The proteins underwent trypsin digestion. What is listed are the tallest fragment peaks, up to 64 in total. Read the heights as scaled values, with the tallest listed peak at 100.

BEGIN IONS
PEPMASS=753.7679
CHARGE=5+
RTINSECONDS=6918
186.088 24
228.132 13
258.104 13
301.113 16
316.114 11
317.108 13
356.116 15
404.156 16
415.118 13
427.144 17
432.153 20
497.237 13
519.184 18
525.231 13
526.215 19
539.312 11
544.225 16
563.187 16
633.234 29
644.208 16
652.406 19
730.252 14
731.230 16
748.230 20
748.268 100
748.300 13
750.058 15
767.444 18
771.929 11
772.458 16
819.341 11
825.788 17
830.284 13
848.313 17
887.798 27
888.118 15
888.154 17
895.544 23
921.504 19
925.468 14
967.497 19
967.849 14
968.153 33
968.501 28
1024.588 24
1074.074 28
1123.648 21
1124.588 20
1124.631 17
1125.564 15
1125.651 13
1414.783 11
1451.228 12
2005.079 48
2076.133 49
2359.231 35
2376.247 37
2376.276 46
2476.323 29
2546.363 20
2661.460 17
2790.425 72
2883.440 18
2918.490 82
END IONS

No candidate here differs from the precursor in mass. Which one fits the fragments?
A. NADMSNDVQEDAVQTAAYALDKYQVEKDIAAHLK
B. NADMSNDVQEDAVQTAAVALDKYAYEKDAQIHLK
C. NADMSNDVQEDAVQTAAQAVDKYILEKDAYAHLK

Choice A (NADMSNDVQEDAVQTAAYALDKYQVEKDIAAHLK). Counting the matched b and y ions gives 25 for A, 17 for B and 17 for C.

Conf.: very high
Peaks accounted for:
y6+: 652.406
y7+ +D: 767.444
y8+ +K: 895.544
y9+ +E: 1024.588
y10+ +V: 1123.648
y12+ +YQ: 1414.783
y13++ +K: 771.929
y16++ +ALD: 921.504
y17+ +Y: 2005.079
y18+ +A: 2076.133
y19++ +A: 1074.074
y20++ +T: 1124.588
y20+++: 750.058
y21+ +Q: 2376.247
y22+++ +V: 825.788
y23+ +A: 2546.363
y24+++ +D: 887.798
y25+ +E: 2790.425
y26+ +Q: 2918.490
b2+ +NA: 186.088
b3+ +D: 301.113
b4+ +M: 432.153
b5+ +S: 519.184
b6+ +N: 633.234
b7+ +D: 748.268
y21-NH3+: 2359.231
y26-NH3++: 1451.228
b7-H2O+: 730.252
b7-NH3+: 731.230
b8-NH3+: 830.284
int(EDA): 316.114
int(SND): 317.108